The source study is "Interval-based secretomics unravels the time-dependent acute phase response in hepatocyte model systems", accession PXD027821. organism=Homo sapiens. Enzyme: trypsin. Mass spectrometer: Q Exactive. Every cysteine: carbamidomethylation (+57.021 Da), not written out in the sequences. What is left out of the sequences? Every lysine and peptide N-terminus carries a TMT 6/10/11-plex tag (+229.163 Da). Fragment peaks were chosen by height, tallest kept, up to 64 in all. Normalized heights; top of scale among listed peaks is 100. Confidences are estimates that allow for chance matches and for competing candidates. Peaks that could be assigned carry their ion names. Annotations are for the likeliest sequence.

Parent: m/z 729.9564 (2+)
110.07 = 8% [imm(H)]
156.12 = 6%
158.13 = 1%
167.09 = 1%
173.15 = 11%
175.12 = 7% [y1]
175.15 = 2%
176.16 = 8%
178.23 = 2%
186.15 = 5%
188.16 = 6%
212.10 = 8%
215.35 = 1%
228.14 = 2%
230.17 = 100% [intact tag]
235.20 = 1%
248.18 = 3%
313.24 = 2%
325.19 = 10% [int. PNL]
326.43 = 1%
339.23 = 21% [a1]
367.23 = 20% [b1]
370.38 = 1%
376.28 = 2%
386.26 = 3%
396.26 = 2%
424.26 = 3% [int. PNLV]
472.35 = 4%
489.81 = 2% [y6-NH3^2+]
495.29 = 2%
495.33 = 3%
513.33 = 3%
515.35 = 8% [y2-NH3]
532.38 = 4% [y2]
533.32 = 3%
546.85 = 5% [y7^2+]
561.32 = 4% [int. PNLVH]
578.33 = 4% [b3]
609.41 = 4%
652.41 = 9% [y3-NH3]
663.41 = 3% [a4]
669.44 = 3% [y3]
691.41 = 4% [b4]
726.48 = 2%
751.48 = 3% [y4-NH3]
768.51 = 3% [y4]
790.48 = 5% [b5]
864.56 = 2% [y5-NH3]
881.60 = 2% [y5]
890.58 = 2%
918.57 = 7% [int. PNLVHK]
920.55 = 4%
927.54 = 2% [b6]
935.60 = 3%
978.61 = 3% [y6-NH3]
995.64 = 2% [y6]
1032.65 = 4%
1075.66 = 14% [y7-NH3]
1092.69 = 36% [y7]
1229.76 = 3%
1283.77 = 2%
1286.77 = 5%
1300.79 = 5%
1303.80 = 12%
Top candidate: HPNLVHKR (99%)
Elemental formula: C60[13C]8H113N19[15N]2O14
Calculated monoisotopic mass: 1457.8985 Da
Backbone bonds with an ion: 7 of 7
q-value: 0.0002
Stretches of unproven order: none